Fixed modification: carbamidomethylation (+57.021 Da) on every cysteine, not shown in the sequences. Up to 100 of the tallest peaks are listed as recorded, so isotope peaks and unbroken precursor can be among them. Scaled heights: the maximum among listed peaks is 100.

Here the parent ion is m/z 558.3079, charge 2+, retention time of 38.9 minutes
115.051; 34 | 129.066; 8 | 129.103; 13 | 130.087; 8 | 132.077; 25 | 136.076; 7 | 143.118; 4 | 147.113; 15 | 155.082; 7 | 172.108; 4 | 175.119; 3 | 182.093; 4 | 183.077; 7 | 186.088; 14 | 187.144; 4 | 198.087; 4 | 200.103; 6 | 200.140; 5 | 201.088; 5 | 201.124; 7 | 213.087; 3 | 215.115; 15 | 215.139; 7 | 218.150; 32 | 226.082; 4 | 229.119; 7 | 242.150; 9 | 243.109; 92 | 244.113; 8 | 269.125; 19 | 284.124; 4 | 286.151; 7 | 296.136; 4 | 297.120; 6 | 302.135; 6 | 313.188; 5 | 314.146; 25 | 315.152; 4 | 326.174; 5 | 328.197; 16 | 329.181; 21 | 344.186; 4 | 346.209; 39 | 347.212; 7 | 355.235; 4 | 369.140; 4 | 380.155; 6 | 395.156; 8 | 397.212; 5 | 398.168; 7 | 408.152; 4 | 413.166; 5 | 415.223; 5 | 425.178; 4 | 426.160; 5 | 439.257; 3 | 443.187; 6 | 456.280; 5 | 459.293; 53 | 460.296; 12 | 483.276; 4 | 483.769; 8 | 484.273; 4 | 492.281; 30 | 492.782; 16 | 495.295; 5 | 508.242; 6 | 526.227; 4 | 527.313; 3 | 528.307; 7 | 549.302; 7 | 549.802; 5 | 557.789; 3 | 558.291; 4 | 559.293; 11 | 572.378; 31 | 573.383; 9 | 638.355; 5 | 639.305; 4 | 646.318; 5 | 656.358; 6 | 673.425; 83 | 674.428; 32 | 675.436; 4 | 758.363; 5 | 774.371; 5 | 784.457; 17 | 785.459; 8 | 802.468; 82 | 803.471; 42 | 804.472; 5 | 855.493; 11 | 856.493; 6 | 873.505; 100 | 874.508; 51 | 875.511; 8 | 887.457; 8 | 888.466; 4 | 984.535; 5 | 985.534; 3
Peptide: GGQAETLLQAK (0.99)
Modifications: none
Chemical formula: C47H82N14O17
Calculated monoisotopic mass: 1114.5982 Da
From protein: Tyrosine-protein phosphatase non-receptor type 6 (PTPN6, P29350)
Protein positions: 117-127
Order not shown by the fragments: none
Assignments: b2 = 115.051; y1-H2O = 129.103; y1-NH3 = 130.087; y1 = 147.113; int(QA-CO) = 172.108; int(AE-H2O) = 183.077; int(GQ) = 186.088; int(TL-CO) = 187.144; int(QA) = 200.103; y2-H2O = 200.140; int(AE) = 201.088; y2-NH3 = 201.124; a3 = 215.115; int(TL) = 215.139; y2 = 218.150; b3-NH3 = 226.082; int(LQ) = 242.150; b3 = 243.109; b3 13C = 244.113; int(AET-H2O) = 284.124; a4 = 286.151; b4-H2O = 296.136; b4-NH3 = 297.120; int(AET) = 302.135; int(LQA) = 313.188; b4 = 314.146; b4 13C = 315.152; y3-H2O = 328.197; y3-NH3 = 329.181; y3 = 346.209; y3 13C = 347.212; int(LLQ) = 355.235; int(AETL) = 415.223; b5-H2O = 425.178; b5-NH3 = 426.160; b5 = 443.187; int(TLLQ) = 456.280; y4 = 459.293; y4 13C = 460.296; y9-H2O 2+ = 492.281; y9-H2O 2+ 13C = 492.782; b6-H2O = 526.227; parent-H2O 2+ = 549.302; parent-H2O 2+ 13C = 549.802; y5 = 572.378; y5 13C = 573.383; b7-H2O = 639.305; y6 = 673.425; y6 13C = 674.428; y6 13C2 = 675.436; y7-H2O = 784.457; y7-H2O 13C = 785.459; y7 = 802.468; y7 13C = 803.471; y7 13C2 = 804.472; y8-H2O = 855.493; y8-H2O 13C = 856.493; y8 = 873.505; y8 13C = 874.508; y8 13C2 = 875.511; y9-NH3 = 984.535; y9-NH3 13C = 985.534

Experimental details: The sample material stems from Homo sapiens. These are HCD spectra.